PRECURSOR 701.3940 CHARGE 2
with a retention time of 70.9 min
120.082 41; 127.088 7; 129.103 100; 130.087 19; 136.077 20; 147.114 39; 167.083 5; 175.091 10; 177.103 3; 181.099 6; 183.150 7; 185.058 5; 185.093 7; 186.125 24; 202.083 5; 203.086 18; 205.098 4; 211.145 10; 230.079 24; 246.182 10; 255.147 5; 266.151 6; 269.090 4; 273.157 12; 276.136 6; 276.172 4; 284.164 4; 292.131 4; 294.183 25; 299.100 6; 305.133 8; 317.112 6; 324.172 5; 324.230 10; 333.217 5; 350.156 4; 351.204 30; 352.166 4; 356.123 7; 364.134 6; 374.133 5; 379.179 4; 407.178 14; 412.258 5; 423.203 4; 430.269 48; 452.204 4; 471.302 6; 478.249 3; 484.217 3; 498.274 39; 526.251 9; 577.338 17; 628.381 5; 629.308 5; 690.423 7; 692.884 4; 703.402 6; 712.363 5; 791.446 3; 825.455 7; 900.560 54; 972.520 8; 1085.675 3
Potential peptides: {"DNSGKPIIFPSVK": 0.99}
Error: +5.0 ppm | Explained intensity: 66% | Backbone bonds with an ion: 10 of 12 | Protein: Aspartate transaminase (AAT1, A0A1D8PHC9) | Order taken from the database: D1-N2, P6-I7
Fragment ions:
129.10 → y1-H2O
900.56 → y8
430.27 → y4
120.08 → Imm-F
147.11 → y1
230.08 → b2
186.13 → internal GK
130.09 → y1-NH3
577.34 → y5
273.16 → internal SGK
211.15 → internal PI
246.18 → y2
324.23 → internal PII
972.52 → b9
825.46 → b8
356.12 → b4-H2O
690.42 → y6
185.09 → internal PS
183.15 → internal PI-CO
471.30 → internal PIIF
299.10 → b3-H2O
317.11 → b3
266.15 → internal PSV-H2O
255.15 → internal SGK-H2O
412.26 → y4-H2O
202.08 → a2
374.13 → b4
333.22 → y3
712.36 → b7
167.08 → internal PS-H2O
284.16 → internal PSV
692.88 → precursor-NH3^2
478.25 → b9-NH3^2
484.22 → b5-H2O
1085.68 → y10

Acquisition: Source organism: Candida albicans. Sample conditions: material: isolated mitochondria; extract: FASP trypsin digest. Enzyme: trypsin. Note that the data were acquired on LTQ Orbitrap Elite with HCD fragmentation.